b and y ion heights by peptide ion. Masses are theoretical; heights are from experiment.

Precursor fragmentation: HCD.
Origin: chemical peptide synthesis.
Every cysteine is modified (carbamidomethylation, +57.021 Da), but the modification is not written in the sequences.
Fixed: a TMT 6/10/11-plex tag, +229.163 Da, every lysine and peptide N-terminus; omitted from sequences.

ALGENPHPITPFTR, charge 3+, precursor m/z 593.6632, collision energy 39
175.119 → 10 [y(1)]
276.167 → 1 [y(2)]
301.207 → 9 [b(1)]
414.291 → 14 [b(2)]
416.240 → 2 [y(7)^2]
471.313 → 13 [b(3)]
474.759 → 6 [b(7)^2]
484.769 → 2 [y(8)^2]
520.288 → 14 [y(4)]
523.285 → 1 [b(8)^2]
579.827 → 2 [b(9)^2]
600.355 → 41 [b(4)]
621.336 → 16 [y(5)]
630.351 → 2 [b(10)^2]
714.398 → 100 [b(5)]
734.420 → 9 [y(6)]
811.451 → 4 [b(6)]
831.472 → 85 [y(7)]
948.510 → 3 [b(7)]
968.531 → 3 [y(8)]
1065.584 → 2 [y(9)]

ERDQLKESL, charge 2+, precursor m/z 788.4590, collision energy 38
359.213 → 15 [b(1)]
515.314 → 25 [b(2)]
609.356 → 50 [y(8)^2]
614.874 → 45 [b(6)^2]
630.341 → 78 [b(3)]
679.396 → 100 [b(7)^2]
705.434 → 20 [y(4)]
722.912 → 40 [b(8)^2]
818.518 → 13 [y(5)]
871.484 → 10 [b(5)]
946.577 → 50 [y(6)]
1061.604 → 28 [y(7)]

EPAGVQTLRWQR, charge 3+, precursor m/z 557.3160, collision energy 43
175.119 → 53 [y(1)]
303.178 → 9 [y(2)]
323.183 → 1 [y(4)^2]
359.213 → 84 [b(1)]
379.725 → 3 [y(5)^2]
430.248 → 2 [y(6)^2]
456.266 → 16 [b(2)]
489.257 → 23 [y(3)]
494.278 → 2 [y(7)^2]
527.303 → 20 [b(3)]
543.812 → 1 [y(8)^2]
572.323 → 4 [y(9)^2]
584.324 → 100 [b(4)]
591.346 → 7 [b(9)^2]
607.841 → 6 [y(10)^2]
645.358 → 1 [y(4)]
656.368 → 58 [y(11)^2]
683.393 → 22 [b(5)]
684.385 → 7 [b(10)^2]
748.415 → 4 [b(11)^2]
811.451 → 5 [b(6)]
859.490 → 1 [y(6)]
912.499 → 2 [b(7)]
987.548 → 4 [y(7)]
1025.583 → 1 [b(8)]

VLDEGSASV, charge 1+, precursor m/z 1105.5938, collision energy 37
205.118 → 3 [y(2)]
329.239 → 86 [b(1)]
442.323 → 31 [b(2)]
557.350 → 100 [b(3)]
686.392 → 24 [b(4)]
743.414 → 18 [b(5)]
830.446 → 21 [b(6)]
901.483 → 8 [b(7)]
988.515 → 4 [b(8)]

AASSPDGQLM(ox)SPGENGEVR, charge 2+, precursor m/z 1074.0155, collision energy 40
175.119 → 55 [y(1)]
274.187 → 65 [y(2)]
301.207 → 100 [b(1)]
372.244 → 80 [b(2)]
403.230 → 4 [y(3)]
459.276 → 81 [b(3)]
460.251 → 12 [y(4)]
546.308 → 77 [b(4)]
574.294 → 44 [y(5)]
703.337 → 6 [y(6)]
758.388 → 88 [b(6)]
760.358 → 9 [y(7)]
815.410 → 19 [b(7)]
857.411 → 85 [y(8)]
943.468 → 58 [b(8)]
944.443 → 50 [y(9)]
1056.552 → 29 [b(9)]
1203.588 → 4 [b(10)]
1290.620 → 6 [b(11)]
1389.643 → 5 [y(13)]

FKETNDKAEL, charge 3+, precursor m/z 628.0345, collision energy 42
132.102 → 3 [y(1)]
367.752 → 11 [b(2)^2]
377.239 → 22 [b(1)]
432.273 → 25 [b(3)^2]
482.797 → 11 [b(4)^2]
539.818 → 10 [b(5)^2]
597.332 → 100 [b(6)^2]
689.440 → 48 [y(4)]
753.432 → 8 [y(9)^2]
804.466 → 12 [y(5)]
918.509 → 8 [y(6)]
1019.557 → 11 [y(7)]
1078.630 → 3 [b(5)]
1148.600 → 5 [y(8)]
1193.657 → 9 [b(6)]